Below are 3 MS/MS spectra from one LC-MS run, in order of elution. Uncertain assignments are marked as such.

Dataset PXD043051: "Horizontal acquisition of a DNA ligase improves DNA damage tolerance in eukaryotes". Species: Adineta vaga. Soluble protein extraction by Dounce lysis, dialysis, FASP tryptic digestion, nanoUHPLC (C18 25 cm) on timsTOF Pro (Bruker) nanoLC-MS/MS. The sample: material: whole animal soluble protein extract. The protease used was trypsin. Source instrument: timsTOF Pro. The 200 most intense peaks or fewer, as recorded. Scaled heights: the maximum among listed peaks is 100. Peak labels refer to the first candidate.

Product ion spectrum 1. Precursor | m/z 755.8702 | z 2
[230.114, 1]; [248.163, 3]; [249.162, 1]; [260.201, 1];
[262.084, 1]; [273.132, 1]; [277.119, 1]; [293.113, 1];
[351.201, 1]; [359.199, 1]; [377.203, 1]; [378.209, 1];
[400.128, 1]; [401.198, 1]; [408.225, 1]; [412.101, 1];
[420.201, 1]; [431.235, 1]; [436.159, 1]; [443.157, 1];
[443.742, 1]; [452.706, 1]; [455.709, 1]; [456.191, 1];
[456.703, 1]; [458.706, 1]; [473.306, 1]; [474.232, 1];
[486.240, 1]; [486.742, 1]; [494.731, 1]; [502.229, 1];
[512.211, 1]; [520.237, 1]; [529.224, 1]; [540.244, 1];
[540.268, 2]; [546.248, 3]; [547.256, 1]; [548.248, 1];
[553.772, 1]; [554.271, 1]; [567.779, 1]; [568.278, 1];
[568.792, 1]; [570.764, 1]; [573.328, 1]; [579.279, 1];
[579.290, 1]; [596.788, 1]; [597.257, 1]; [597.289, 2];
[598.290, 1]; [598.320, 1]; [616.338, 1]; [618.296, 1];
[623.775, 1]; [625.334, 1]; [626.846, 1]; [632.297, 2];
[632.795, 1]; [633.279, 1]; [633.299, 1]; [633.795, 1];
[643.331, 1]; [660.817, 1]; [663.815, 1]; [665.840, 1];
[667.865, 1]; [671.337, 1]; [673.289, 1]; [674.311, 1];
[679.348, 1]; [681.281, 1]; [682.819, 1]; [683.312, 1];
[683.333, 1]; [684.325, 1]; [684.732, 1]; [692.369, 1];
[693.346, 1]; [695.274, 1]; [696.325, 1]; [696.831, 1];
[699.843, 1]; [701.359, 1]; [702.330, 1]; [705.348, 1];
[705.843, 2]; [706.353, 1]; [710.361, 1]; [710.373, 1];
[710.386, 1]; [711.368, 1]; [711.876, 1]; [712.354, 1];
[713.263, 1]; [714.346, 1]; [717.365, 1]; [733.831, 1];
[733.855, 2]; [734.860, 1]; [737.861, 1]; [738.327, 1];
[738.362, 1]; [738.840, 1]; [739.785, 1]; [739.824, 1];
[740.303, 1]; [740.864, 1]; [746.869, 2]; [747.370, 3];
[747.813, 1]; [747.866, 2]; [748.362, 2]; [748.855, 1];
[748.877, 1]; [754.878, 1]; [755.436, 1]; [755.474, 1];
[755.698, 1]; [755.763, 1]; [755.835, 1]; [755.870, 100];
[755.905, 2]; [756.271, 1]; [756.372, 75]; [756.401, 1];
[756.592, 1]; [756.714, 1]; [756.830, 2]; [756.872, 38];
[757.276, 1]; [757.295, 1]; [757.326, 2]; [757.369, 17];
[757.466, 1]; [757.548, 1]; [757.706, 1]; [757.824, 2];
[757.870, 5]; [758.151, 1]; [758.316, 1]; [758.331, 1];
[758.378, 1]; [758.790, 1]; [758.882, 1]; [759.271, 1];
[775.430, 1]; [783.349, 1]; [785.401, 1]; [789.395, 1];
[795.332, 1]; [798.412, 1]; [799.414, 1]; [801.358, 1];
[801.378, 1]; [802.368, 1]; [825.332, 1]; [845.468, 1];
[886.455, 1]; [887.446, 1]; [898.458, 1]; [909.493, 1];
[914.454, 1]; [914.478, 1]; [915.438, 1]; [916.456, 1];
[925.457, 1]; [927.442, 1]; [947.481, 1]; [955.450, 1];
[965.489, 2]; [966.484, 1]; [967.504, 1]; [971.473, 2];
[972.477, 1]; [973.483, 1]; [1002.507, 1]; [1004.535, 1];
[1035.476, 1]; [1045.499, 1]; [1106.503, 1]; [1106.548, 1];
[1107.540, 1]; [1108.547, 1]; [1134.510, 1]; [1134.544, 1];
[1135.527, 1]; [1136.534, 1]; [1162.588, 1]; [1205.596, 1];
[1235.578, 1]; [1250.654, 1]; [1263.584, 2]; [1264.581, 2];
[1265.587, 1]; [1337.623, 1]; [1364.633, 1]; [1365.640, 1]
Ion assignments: no ion series assigned
Rank 1: unknown
Precursor neutral mass: 1509.726 Da

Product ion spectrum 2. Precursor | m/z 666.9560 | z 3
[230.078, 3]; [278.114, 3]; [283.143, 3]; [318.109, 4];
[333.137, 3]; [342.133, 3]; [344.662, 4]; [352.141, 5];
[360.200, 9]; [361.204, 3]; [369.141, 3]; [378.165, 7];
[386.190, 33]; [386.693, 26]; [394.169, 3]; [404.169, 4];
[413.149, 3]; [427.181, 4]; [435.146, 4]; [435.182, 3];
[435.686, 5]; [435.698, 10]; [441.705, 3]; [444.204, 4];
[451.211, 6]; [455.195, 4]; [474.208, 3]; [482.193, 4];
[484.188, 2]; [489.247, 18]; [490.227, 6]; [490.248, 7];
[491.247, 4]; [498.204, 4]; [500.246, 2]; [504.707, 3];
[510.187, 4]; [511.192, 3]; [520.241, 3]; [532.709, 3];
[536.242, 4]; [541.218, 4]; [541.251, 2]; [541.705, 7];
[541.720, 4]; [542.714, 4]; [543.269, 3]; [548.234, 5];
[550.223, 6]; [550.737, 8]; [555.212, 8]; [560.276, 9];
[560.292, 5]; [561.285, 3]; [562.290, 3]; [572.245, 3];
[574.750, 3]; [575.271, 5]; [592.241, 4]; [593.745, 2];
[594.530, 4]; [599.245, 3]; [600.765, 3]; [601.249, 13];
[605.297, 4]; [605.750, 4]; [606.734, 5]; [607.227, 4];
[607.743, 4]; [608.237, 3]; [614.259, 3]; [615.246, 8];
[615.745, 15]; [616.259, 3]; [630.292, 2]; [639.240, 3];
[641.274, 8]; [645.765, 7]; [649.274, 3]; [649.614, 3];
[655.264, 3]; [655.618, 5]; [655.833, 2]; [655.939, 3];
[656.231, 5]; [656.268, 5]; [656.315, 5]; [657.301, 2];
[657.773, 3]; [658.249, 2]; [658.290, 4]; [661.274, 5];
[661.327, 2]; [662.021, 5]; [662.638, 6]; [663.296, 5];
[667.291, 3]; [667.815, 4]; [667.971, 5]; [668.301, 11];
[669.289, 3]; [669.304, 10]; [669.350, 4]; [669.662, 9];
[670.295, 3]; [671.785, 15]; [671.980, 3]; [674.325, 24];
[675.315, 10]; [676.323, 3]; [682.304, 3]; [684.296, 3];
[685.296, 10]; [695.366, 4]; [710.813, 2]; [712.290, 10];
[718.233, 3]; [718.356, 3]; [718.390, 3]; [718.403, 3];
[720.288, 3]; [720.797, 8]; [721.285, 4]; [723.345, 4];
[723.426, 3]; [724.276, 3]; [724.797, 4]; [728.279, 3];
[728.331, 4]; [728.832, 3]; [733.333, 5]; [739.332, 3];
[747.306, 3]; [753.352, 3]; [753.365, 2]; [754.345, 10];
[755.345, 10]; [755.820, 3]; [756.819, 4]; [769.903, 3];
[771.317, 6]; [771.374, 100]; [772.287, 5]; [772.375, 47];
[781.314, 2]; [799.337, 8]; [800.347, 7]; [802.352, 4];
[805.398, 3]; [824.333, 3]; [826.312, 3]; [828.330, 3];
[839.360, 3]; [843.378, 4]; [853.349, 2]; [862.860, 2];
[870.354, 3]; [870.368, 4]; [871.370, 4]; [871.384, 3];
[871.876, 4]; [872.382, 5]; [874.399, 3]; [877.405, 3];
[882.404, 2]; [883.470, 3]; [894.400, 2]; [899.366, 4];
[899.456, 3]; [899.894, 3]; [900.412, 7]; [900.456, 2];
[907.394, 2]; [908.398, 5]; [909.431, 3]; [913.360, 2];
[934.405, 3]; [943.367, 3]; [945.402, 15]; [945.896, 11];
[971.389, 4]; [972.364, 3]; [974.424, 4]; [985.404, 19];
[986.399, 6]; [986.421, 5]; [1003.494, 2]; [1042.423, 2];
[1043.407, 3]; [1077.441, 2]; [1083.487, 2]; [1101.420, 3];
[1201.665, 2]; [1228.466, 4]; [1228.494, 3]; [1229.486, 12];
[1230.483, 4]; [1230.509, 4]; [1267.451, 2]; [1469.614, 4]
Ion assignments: b4++ at 278.114, internal-MAD at 318.109, y3 at 360.200, y3 isotope at 361.204, y7++ at 386.190, y7++ isotope at 386.693, b7++ at 435.686, y8-H2O++ at 441.705, b9-H2O++ at 541.218, b9-NH3++ at 541.705, b9-H2O++ isotope at 541.720, b9++ at 550.223, b4 at 555.212, y11-NH3++ at 592.241, y11++ at 600.765, b10-H2O++ at 605.750, y6-H2O at 656.315, y6-NH3 at 657.301, y12-NH3++ at 657.773, parent-NH3+++ at 661.274, y6 at 674.325, b12++ at 720.797, b13-H2O++ at 747.306, y7-H2O at 753.365, y7-NH3 at 754.345, y7-NH3 isotope at 755.345, y7 at 771.374, y7 isotope at 772.375, b6-H2O at 781.314, b6 at 799.337, b6 isotope at 800.347, y15-NH3++ at 862.860, b7 at 870.368, b7 isotope at 871.370, y15++ at 871.384, y8-H2O at 882.404, y8 at 900.412, b8 at 985.404, b8 isotope at 986.399, b10 at 1228.466
Rank 1: WAC[Carbamidomethyl]HIMADNQ[Deamidated]PDAQGQR (strong)
Elemental formula: C82H123N27O28S2
Protein: Uncharacterized protein (EDS130_LOCUS10809, A0A814AYP4)
Precursor neutral mass: 1997.846 Da
Residues whose order the peaks leave open: W1-A2, C3-H4, I5-M6, A13-Q14, G15-R17

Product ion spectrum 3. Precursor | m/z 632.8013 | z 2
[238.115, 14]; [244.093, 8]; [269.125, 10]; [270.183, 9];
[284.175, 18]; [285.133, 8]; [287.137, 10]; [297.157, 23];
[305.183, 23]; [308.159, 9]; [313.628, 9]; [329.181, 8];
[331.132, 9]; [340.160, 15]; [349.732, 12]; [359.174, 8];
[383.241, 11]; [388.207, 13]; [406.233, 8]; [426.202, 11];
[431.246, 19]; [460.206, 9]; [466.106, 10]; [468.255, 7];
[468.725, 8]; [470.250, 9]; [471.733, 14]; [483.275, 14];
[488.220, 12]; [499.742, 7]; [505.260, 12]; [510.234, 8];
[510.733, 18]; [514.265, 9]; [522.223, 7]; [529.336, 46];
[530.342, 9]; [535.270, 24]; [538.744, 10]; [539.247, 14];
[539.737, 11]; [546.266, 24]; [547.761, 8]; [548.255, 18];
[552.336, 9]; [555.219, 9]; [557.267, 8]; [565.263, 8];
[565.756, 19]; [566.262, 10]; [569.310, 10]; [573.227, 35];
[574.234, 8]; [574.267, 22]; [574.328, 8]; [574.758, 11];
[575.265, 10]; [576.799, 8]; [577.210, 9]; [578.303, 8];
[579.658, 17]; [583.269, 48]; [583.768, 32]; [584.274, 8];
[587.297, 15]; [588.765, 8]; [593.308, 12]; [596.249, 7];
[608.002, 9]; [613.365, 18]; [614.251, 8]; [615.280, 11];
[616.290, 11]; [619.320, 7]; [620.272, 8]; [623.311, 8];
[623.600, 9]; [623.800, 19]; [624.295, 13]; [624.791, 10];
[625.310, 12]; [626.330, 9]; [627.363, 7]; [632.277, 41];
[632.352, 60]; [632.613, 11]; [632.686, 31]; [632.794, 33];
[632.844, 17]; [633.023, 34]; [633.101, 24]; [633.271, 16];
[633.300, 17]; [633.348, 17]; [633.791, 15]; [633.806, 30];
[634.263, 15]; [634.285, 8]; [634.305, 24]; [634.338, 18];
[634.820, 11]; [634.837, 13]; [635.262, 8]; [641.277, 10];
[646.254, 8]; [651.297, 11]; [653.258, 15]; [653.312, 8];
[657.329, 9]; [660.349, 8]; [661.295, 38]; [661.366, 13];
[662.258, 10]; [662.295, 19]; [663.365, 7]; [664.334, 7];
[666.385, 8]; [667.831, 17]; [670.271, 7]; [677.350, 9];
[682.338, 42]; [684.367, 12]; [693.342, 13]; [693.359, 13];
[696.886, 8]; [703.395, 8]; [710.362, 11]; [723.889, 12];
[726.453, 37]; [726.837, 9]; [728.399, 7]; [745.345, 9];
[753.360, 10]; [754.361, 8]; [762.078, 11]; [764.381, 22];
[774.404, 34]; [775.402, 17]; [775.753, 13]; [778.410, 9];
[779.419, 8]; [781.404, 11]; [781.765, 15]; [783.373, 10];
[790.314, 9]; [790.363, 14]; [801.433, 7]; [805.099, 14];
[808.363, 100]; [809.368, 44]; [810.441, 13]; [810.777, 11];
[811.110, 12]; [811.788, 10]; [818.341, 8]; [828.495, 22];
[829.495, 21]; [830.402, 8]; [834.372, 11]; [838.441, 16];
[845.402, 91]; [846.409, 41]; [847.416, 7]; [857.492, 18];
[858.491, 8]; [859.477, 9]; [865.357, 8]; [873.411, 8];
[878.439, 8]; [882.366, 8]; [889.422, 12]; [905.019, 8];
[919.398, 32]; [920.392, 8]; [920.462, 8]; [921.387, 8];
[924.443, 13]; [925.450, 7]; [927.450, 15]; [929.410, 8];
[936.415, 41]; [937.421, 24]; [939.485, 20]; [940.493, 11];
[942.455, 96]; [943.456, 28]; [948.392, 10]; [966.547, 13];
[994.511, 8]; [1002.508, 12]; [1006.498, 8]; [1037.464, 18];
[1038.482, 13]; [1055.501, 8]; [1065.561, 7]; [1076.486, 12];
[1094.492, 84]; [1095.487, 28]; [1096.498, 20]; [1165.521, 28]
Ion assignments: internal-GTQ-H2O at 269.125, y2 at 284.175, internal-GTQ at 287.137, b4 at 329.181, y3 at 431.246, y7-NH3++ at 460.206, y8-H2O++ at 510.234, y8-NH3++ at 510.733, y9-H2O++ at 538.744, y4 at 546.266, y10-H2O++ at 574.267, y10-NH3++ at 574.758, y10++ at 583.269, y10++ isotope at 583.768, y10++ 2nd isotope at 584.274, parent-H2O++ at 623.800, y5 at 661.295, y5 isotope at 662.295, y6-H2O at 790.363, y6 at 808.363, y6 isotope at 809.368, b8 at 834.372, y7-NH3 at 919.398, y7 at 936.415, y7 isotope at 937.421, y8 at 1037.464, y9-H2O at 1076.486, y9 at 1094.492, y9 isotope at 1095.487, y9 2nd isotope at 1096.498, y10 at 1165.521
Rank 1: VAGTQFDDFHK (very strong)
Elemental formula: C57H81N15O18
Precursor neutral mass: 1263.588 Da
Residues whose order the peaks leave open: H10-K11